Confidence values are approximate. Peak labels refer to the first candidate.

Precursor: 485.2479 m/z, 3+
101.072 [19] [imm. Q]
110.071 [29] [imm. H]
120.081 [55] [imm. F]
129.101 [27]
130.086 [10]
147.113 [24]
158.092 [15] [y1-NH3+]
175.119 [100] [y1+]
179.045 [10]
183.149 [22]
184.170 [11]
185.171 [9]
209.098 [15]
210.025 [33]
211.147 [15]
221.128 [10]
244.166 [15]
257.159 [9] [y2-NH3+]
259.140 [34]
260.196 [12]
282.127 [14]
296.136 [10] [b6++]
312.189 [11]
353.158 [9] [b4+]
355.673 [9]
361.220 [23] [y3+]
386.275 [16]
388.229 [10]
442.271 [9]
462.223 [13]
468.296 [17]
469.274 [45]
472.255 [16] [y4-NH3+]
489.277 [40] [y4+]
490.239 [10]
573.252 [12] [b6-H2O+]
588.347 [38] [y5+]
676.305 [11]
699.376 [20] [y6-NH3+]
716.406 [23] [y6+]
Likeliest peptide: GSHAHTFQVQSVR
Posterior probability: 0.99
Competing matches: none close
Mods: none | Elemental formula: C62H96N22O19 | Calculated monoisotopic mass: 1452.7222 Da | Explained intensity: 51% | Backbone bonds with an ion: 7 of 12 | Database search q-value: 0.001 | From protein: Beta-crystallin A4 (Cryba4, Q9JJV0) | Neutral mass: 1452.722 Da | Residues the ladder does not order: G1-A4, H5-T6, S11-V12

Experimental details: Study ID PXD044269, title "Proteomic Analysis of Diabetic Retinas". Sample species: Mus musculus. Experimental condition: strain: C57BL/6J; material: retina; extract: global proteome (no glycan enrichment). Protein digestion was performed with trypsin. The fragmentation method was HCD, and the measurements were made on LTQ Orbitrap Velos.